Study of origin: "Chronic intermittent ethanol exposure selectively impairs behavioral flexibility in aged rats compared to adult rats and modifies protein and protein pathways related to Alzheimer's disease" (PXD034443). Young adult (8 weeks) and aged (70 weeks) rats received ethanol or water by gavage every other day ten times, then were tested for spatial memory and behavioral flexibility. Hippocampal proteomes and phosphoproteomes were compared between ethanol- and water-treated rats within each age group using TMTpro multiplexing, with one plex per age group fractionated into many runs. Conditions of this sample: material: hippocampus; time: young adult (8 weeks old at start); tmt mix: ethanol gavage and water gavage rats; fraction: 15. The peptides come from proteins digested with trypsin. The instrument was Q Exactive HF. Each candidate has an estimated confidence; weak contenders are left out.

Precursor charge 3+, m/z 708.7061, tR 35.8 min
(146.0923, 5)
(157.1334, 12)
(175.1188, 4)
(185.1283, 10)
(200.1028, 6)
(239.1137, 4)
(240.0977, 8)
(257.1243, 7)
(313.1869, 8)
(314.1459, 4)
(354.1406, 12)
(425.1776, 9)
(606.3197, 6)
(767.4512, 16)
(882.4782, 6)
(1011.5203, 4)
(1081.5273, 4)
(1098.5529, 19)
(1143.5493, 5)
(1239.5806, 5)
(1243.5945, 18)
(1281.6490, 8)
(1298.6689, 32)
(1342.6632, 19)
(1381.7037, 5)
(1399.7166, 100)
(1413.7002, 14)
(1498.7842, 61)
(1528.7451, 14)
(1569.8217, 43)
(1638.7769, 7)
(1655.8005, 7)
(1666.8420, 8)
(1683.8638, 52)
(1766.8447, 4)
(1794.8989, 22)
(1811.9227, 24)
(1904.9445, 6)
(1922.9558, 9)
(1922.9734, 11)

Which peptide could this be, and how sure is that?
LAQQNAVTSLSEDC[Carbamidomethyl]K[TMTpro]R, probability 99%

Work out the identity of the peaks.
157.1334 (a2), 175.1188 (y1), 185.1283 (b2), 200.1028 (int(AQ)), 257.1243 (int(QQ)), 313.1869 (b3), 314.1459 (int(QNA)), 606.3197 (y7 2+), 767.4512 (y3), 882.4782 (y4), 1011.5203 (y5), 1081.5273 (y6-NH3), 1098.5529 (y6), 1281.6490 (y8-NH3), 1298.6689 (y8), 1381.7037 (y9-H2O), 1399.7166 (y9), 1498.7842 (y10), 1569.8217 (y11), 1666.8420 (y12-NH3), 1683.8638 (y12), 1794.8989 (y13-NH3), 1811.9227 (y13), 1922.9558 (y14-NH3)

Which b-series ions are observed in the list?
b2 and b3.

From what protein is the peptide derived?
Protein-tyrosine kinase 2-beta (Ptk2b, P70600), residues 959 to 974.